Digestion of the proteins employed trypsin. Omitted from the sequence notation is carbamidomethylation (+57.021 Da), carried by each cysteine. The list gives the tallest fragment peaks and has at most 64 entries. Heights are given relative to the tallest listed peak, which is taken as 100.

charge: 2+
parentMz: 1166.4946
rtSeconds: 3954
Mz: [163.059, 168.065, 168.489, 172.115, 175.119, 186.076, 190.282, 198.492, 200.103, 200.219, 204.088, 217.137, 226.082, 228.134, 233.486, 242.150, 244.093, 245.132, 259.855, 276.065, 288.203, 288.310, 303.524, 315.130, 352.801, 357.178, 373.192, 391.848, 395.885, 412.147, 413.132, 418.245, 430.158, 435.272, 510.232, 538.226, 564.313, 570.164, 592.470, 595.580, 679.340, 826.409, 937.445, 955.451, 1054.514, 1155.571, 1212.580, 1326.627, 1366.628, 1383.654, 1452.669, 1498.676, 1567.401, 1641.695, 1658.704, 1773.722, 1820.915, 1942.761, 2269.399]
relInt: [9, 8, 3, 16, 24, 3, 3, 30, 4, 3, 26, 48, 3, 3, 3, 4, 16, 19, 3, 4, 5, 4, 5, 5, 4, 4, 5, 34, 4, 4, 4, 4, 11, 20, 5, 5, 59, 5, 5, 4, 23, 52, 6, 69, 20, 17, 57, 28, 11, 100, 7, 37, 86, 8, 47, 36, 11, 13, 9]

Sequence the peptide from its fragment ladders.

Since the precursor at m/z 1166.4946 has charge 2+, its neutral mass is 2330.975 Da.

y-ion series, C-terminus onward, starting at 19.018 (water plus a proton):
y1 175.119: +156.101 = R
y2 288.203: +113.084 = L/I
y3 435.272: +147.069 = F
y4 564.313: +129.041 = E
y5 679.340: +115.027 = D
y6 826.409: +147.069 = F
y7 955.451: +129.042 = E
y8 1054.514: +99.063 = V
y9 1155.571: +101.057 = T
y10 1212.580: +57.009 = G
y11 1326.627: +114.047 = N
y12 1383.654: +57.027 = G
y13 1498.676: +115.022 = D
y14 1658.704: +160.028 = C(+57.02)
y15 1773.722: +115.018 = D
From the final y ion to the full peptide (MH+): 558.26 = an unresolved gap

Beginning at a proton (1.007), read the b ions from the N-terminus:
b2 245.132: +244.125 = possibly F + P, or L/I + M (order not shown)
b3 373.192: +128.060 = Q

The complement of y 1773.722 lies 186.08 from b 373.192: possibly W, or A + D, or E + G (order not shown)

That gives [244.125 Da]Q[186.08 Da]DCDGNGTVEFDEFLR; these steps do not settle the rest. L stands for leucine or isoleucine, which have the same mass.

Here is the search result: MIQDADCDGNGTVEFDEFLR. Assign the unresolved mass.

244.125: MI, 244.125 by calculation
186.08: DA, 186.064 by calculation
The peptide's calculated mass is 2330.978 Da.

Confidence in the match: almost certain
Identified fragments: 175.12 (y1) | 217.14 (a2) | 242.15 (internal IQ) | 244.09 (internal QD) | 245.13 (b2) | 276.07 (internal DC) | 288.20 (y2) | 315.13 (internal QDA) | 357.18 (internal IQD) | 373.19 (b3) | 418.25 (y3-NH3) | 430.16 (internal QDAD) | 435.27 (y3) | 564.31 (y4) | 679.34 (y5) | 826.41 (y6) | 937.45 (y7-H2O) | 955.45 (y7) | 1054.51 (y8) | 1155.57 (y9) | 1212.58 (y10) | 1326.63 (y11) | 1366.63 (y12-NH3) | 1383.65 (y12) | 1498.68 (y13) | 1641.70 (y14-NH3) | 1658.70 (y14) | 1773.72 (y15) | 1942.76 (y17-NH3)